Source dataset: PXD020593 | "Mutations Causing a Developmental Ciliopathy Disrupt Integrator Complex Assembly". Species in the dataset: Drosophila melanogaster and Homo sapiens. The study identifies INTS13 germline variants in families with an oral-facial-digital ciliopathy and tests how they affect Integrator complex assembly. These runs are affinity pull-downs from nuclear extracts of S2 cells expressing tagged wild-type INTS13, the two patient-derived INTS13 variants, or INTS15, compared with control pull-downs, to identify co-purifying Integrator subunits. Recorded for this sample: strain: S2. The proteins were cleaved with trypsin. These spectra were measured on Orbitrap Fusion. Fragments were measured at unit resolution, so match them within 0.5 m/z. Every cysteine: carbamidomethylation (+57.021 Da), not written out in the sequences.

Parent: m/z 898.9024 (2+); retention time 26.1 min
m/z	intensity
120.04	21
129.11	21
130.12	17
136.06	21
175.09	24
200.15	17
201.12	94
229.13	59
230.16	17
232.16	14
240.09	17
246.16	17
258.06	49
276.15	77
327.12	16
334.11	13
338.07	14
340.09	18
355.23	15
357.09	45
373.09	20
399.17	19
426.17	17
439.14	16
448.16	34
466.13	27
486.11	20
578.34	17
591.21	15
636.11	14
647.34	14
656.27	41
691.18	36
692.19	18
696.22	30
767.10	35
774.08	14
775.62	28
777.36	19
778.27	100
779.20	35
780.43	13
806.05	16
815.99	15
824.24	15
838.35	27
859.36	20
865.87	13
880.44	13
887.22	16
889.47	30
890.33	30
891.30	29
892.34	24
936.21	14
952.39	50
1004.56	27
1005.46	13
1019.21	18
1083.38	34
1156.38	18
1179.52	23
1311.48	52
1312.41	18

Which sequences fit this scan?
* DIQEPMMNAATESFGR (99%)

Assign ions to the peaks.
* 120.04 = imm(F)
* 175.09 = y1
* 201.12 = a2
* 229.13 = b2
* 232.16 = y2
* 340.09 = b3-17
* 357.09 = b3
* 448.16 = y4-18
* 466.13 = y4
* 486.11 = b4
* 656.27 = y12^2
* 696.22 = y6 or b6-18
* 767.10 = y7
* 838.35 = y8
* 889.47 = p-18^2
* 952.39 = y9
* 1083.38 = y10
* 1311.48 = y12
* 1312.41 = y12 M+1

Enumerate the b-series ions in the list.
b2, b3 and b4.

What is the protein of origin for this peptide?
Ubiquilin-like protein (Ubqn, Q9VWD9, Drosophila melanogaster), residues 231 to 246.

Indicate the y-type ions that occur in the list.
y1, y2, y4, y7, y8, y9, y10 and y12.

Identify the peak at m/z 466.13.
For m/z 466.13, the assignment is y4: the last 4 residues (SFGR), charge 1+.